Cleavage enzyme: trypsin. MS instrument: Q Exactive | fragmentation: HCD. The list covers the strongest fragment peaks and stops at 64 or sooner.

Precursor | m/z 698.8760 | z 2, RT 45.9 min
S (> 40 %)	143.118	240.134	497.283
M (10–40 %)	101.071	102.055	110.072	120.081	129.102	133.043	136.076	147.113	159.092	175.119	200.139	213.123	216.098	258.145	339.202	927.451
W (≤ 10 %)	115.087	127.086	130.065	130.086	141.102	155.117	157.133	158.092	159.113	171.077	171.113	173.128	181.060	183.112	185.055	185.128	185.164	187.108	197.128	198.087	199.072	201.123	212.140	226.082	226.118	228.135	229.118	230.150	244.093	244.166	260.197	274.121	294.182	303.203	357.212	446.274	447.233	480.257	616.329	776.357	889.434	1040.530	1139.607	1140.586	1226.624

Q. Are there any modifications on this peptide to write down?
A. Yes, it has carbamidomethylation on the N-terminus.

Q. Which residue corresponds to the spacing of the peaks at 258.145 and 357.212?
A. The separation is 99.067, consistent with valine (V) at residue mass 99.068.

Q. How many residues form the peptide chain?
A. Peptide length = 12 residues.

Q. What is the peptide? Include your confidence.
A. [Carbamidomethyl]-LSVISVEDPPQR (probable)

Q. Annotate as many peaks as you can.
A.
101.071: Q immonium
102.055: E immonium
143.118: a_1
158.092: y_1-NH3
159.113: int. SV-CO
171.113: b_1
173.128: int. IS-CO
175.119: y_1
183.112: int. IS-H2O
187.108: int. SV
201.123: int. IS
226.118: int. PQ
229.118: int. VE
230.150: a_2
240.134: b_2-H2O
258.145: b_2
339.202: b_3-H2O
357.212: b_3
480.257: y_4-NH3
497.283: y_4
927.451: y_8
1040.530: y_9
1139.607: y_10
1226.624: y_11

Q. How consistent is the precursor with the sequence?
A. The mass error is +1.2 ppm, as the calculated m/z is 698.8752.

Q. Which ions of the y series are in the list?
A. y1, y4, y8, y9, y10 and y11.

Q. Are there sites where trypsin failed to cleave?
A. No site was missed.